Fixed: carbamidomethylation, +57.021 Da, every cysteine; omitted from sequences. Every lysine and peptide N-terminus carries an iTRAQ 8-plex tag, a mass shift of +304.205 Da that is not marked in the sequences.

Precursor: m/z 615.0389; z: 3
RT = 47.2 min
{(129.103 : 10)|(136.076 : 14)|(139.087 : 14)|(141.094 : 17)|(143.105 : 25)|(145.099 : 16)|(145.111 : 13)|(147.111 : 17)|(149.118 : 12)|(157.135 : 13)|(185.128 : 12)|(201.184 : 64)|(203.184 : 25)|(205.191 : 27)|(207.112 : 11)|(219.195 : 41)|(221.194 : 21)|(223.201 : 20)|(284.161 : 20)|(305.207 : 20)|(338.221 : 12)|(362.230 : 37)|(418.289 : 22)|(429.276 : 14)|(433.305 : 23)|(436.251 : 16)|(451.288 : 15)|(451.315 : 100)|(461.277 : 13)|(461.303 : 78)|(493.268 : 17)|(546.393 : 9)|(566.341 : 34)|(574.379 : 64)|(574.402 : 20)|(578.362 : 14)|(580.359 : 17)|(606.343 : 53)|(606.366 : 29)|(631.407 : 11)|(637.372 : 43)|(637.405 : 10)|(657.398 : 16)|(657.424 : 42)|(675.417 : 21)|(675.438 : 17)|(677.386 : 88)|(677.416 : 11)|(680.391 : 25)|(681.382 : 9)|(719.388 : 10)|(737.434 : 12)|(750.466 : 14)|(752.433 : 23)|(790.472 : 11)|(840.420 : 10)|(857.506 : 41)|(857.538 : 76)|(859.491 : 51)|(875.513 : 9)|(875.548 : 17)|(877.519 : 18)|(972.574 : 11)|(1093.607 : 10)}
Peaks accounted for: y1 = 451.315 | y2 = 566.341 | y3 = 637.372 | y4 = 750.466 | b1 = 362.230 | b2 = 461.303 | b3 = 574.379 | b4 = 675.438 | b6 = 875.548 | b4-H2O = 657.424 | b6-H2O = 857.538 | a2 = 433.305 | a3 = 546.393
Candidates, best first:
1. GVLTLSFALADK: very strong, 99%
Theoretical neutral mass: 1842.1076 Da
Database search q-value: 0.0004
Protein: Phosphoglucomutase 2 (PGM2, A0ABI7YVM4)
Protein positions: 301-312
Species: Felis catus
Precursor neutral mass: 1842.095 Da
Order not fixed by the main ion series: L5-S6, F7-A8

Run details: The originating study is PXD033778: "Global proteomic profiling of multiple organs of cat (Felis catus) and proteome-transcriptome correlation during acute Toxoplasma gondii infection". Origin (species): Felis catus. Conditions of this sample: time: 7 days post-infection. The protease here was trypsin. Data were collected on TripleTOF 5600.